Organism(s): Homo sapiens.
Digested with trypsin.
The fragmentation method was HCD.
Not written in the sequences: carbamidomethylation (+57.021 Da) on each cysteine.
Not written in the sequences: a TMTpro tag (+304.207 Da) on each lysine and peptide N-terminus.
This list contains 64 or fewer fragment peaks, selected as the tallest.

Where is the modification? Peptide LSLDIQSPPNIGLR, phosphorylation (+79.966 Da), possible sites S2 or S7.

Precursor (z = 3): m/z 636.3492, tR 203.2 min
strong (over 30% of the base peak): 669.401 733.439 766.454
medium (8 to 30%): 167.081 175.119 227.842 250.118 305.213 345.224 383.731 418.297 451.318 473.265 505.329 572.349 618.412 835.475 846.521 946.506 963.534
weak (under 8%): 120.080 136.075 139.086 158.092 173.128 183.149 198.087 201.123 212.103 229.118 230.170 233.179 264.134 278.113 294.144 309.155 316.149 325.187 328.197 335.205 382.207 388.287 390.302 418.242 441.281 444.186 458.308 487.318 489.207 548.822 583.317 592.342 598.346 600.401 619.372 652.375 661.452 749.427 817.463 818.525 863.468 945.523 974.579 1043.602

Site = S7; peptide = LSLDIQS[+79.9663]PPNIGLR. S7 accounts for b2 at 505.329, b3 at 618.412 and b4 at 733.439, which S2 cannot do.

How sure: 0.99
Marked peaks: 158.09 [y1-NH3]; 173.13 [int(SL-CO)]; 175.12 [y1]; 201.12 [int(SL)]; 212.10 [int(PN)]; 229.12 [int(LD)]; 305.21 [cleaved tag]; 309.16 [int(PPN)]; 316.15 [int(SLD)]; 325.19 [int(PNI)]; 328.20 [y3-NH3]; 335.21 [y6^2]; 345.22 [y3]; 382.21 [int(PNIG)]; 383.73 [y7^2]; 390.30 [a1]; 418.24 [y8-H3PO4^2]; 418.30 [b1]; 441.28 [y4-NH3]; 458.31 [y4]; 487.32 [b2-H2O]; 505.33 [b2]; 572.35 [y5]; 592.34 [int(PPNIGL)]; 600.40 [b3-H2O]; 618.41 [b3]; 652.38 [y6-NH3]; 669.40 [y6]; 733.44 [b4]; 749.43 [y7-NH3]; 766.45 [y7]; 818.53 [a5]; 835.48 [y8-H3PO4]; 846.52 [b5]; 963.53 [y9-H3PO4]; 974.58 [b6]; 1043.60 [b7-H3PO4]